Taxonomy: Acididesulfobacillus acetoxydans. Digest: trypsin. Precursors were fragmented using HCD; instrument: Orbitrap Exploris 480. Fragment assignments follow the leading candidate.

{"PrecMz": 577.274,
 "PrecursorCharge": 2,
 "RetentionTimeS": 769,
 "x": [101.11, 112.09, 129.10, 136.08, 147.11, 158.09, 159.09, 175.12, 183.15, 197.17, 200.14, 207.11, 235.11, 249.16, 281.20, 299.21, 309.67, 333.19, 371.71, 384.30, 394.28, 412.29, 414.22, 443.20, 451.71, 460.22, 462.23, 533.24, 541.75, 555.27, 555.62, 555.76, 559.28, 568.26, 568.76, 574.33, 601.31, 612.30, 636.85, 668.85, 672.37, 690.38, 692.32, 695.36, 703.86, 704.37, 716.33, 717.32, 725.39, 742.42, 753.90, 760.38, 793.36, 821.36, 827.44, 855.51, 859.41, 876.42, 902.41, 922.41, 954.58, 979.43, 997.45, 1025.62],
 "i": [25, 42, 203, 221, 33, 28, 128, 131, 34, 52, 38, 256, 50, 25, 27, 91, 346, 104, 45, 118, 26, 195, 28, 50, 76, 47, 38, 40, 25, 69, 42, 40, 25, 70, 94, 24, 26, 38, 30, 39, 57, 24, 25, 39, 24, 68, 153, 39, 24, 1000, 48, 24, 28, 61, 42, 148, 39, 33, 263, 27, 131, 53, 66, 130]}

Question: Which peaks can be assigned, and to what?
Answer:
immonium R-NH3 112.09
immonium Y 136.08
y1-NH3 158.09
immonium W 159.09
y1 175.12
a2 207.11
b2 235.11
y5^2 309.67
y3 333.19
y7-NH3^2 451.71
y7^2 460.22
y4 462.23
y8-NH3^2 533.24
y8^2 541.75
precursor-NH3^2 568.76
y5-NH3 601.31
b5 692.32
y6-NH3 716.33
b6 821.36
y7-NH3 902.41
b7 922.41
b8 979.43

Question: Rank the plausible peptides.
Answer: AYWDRETGR
Confidence in the match: 0.99
Probable co-eluting peptide: KAVIPAAGLGTR (2+, m/z 577.36): b2 200.14, b3 299.21, b4 412.29, y6 574.33, y8 742.42, y9 855.51, y10 954.58, y11 1025.62